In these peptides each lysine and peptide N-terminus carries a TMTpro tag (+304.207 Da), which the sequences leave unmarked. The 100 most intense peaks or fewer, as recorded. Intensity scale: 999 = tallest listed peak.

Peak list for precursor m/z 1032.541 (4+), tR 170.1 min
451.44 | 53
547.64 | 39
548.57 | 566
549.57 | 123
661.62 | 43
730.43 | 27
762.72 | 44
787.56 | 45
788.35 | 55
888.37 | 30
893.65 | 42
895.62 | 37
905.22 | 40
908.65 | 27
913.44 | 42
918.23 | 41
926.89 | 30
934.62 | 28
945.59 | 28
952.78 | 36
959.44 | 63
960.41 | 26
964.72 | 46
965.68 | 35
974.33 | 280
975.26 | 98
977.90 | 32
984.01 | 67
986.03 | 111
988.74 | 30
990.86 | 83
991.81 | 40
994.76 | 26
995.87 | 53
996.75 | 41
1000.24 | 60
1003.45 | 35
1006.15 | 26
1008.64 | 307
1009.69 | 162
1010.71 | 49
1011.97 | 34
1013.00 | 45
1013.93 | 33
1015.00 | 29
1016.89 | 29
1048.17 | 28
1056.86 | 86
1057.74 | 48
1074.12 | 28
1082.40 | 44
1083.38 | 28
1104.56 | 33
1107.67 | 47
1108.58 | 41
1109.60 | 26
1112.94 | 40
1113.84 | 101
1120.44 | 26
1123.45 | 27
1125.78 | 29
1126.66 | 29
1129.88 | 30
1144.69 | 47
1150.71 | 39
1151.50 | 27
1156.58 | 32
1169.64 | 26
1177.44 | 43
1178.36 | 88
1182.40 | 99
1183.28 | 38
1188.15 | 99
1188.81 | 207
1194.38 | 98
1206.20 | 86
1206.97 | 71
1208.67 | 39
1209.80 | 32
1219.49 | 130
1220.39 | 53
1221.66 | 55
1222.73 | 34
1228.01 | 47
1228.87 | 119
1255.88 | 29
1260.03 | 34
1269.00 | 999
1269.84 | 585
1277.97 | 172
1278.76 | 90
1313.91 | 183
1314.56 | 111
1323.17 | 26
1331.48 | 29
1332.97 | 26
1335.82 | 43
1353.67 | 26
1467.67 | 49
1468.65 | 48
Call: TM(ox)IELSDNENPWTIFLETVDPELAASGATLPK, 0.90
Calculated mass: 4126.1317 Da
Share of listed intensity explained: 31%
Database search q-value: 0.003
From protein: Ubiquitin carboxyl-terminal hydrolase 7 (USP7, Q93009)
Residues: 647-678
Fragment matches: 451.44 y1; 548.57 y2; 549.57 y2 13C; 908.65 b5; 1008.64 y17++; 1056.86 b15++; 1269.00 b19-H2O++; 1277.97 b19++; 1353.67 b9; 1467.67 b10; 1468.65 b10 13C

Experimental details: organism=Homo sapiens. Sample conditions: strain: HEK293T; material: cultured cells; extract: AHA-labelled newly synthesized proteins, streptavidin enrichment. Digestion of the proteins employed trypsin. Fragmentation by CID; spectra measured on Orbitrap Fusion Lumos. MS2 resolution: low (0.5 m/z tolerance).